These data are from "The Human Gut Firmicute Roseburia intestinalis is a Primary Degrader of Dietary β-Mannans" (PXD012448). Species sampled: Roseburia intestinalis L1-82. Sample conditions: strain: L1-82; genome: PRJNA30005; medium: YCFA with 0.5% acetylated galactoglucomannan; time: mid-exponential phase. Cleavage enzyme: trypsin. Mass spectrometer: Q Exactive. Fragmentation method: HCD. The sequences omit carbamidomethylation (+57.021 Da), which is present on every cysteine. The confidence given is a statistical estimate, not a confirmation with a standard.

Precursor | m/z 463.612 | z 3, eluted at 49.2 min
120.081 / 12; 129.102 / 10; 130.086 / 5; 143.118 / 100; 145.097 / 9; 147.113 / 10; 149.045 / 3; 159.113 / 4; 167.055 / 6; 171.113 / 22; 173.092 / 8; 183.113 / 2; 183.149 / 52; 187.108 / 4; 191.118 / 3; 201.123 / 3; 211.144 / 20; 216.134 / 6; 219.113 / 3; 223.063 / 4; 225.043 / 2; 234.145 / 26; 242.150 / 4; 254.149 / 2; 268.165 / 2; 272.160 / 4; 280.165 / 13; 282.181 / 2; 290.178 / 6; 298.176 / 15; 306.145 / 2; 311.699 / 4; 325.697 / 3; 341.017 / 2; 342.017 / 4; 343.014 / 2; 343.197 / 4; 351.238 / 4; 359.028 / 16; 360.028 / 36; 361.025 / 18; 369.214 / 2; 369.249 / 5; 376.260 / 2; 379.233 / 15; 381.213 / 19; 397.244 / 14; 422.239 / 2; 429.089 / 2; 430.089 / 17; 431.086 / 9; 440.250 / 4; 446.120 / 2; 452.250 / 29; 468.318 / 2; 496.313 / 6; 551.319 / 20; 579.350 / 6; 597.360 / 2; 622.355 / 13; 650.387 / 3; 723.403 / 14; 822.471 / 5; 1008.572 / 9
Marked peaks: 147.11 = y1, 234.15 = y2, 381.21 = y3, 452.25 = y4, 551.32 = y5, 622.36 = y6, 723.40 = y7, 822.47 = y8, 1008.57 = y10, 171.11 = b2, 268.17 = b3, 129.10 = y1-H2O, 130.09 = y1-NH3, 216.13 = y2-H2O, 143.12 = a2, 145.10 = int TA-CO, 159.11 = int SV-CO, 173.09 = int TA, 183.11 = int IS-H2O, 183.15 = int IP-CO, 187.11 = int SV, 191.12 = int AF-CO, 201.12 = int IS, 211.14 = int IP, 219.11 = int AF, 242.15 = int AVA, 254.15 = int VTA-H2O, 272.16 = int VTA, 280.17 = int PIS-H2O, 298.18 = int PIS, 306.15 = int AFS, 343.20 = int TAVA, 397.24 = int PISV, 496.31 = int PISVV, 597.36 = int PISVVT, 120.08 = imm. F
Peptide call: GIPISVVTAVAFSK
Certainty: 99%
Molecular formula: C65H109N15O18
Calculated mass: 1387.8075 Da
Share of listed intensity explained: 72%
Residues whose order the peaks leave open: G1-I2, S5-V6